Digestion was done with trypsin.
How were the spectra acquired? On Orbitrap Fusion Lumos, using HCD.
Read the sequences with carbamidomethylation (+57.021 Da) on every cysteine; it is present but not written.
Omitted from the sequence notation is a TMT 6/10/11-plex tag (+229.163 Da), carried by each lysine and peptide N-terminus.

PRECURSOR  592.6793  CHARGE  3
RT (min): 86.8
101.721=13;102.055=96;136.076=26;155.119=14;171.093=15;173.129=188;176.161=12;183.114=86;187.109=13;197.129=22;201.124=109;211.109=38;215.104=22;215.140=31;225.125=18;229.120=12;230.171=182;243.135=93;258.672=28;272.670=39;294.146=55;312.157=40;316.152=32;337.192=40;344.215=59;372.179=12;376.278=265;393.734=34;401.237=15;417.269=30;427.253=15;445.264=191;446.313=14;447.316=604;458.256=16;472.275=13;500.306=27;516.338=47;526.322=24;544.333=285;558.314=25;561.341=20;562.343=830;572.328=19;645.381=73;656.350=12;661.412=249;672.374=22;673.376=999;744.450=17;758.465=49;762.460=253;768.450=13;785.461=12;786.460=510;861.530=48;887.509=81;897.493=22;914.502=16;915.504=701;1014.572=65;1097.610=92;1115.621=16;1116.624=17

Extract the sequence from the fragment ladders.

With m/z 592.6793 and charge 3+, the precursor has a neutral mass of 1775.016 Da.

The y series goes from the C-terminus, and its starting value is water plus a proton (19.018):
y1 376.278: +357.260 = K(+229.16)
y2 447.316: +71.038 = A
y3 562.343: +115.027 = D
y4 661.412: +99.069 = V
y5 762.460: +101.048 = T
y6 861.530: +99.070 = V
Delta mass, final y ion to intact peptide (MH+): 914.49 = a gap that this step does not resolve

b ions: N-terminus first, starting mass one proton (1.007):
b1 344.215: +343.208 = N with the terminal +229.16
b2 445.264: +101.049 = T
b3 544.333: +99.069 = V
b4 673.376: +129.043 = E
b5 786.460: +113.084 = L/I
b6 915.504: +129.044 = E
b7 1014.572: +99.068 = V
b8 1115.621: +101.049 = T

The peptide NTVELEVTVDAK is the match, with a theoretical mass of 1775.008 Da. The mass differences alone cannot distinguish L from I.

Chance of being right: 0.99
Matched peaks: 673.376 = b_4 | 562.343 = y_3 | 915.504 = b_6 | 447.316 = y_2 | 786.460 = b_5 | 544.333 = b_3 | 376.278 = y_1 | 762.460 = y_5 | 661.412 = y_4 | 445.264 = b_2 | 173.129 = int TV-28 | 230.171 = tag ion | 201.124 = int TV | 102.055 = immonium E | 243.135 = int EL | 1097.610 = b_8-18 | 183.114 = int TV-18 | 887.509 = a_6 | 645.381 = a_4 | 1014.572 = b_7 | 344.215 = b_1 | 758.465 = a_5 | 861.530 = y_6 | 516.338 = a_3 | 272.670 = y_3-18(2+) | 211.109 = int VE-18 | 316.152 = int TVD | 215.140 = int EL-28 | 417.269 = a_2 | 526.322 = b_3-18 | 215.104 = int VD | 897.493 = b_6-18 | 225.125 = int EL-18 | 1116.624 = b_8 isotope | 744.450 = y_5-18 | 1115.621 = b_8 | 427.253 = b_2-18 | 187.109 = int VD-28 | 768.450 = b_5-18 | 656.350 = b_4-17 | 229.120 = int VE | 372.179 = int ELE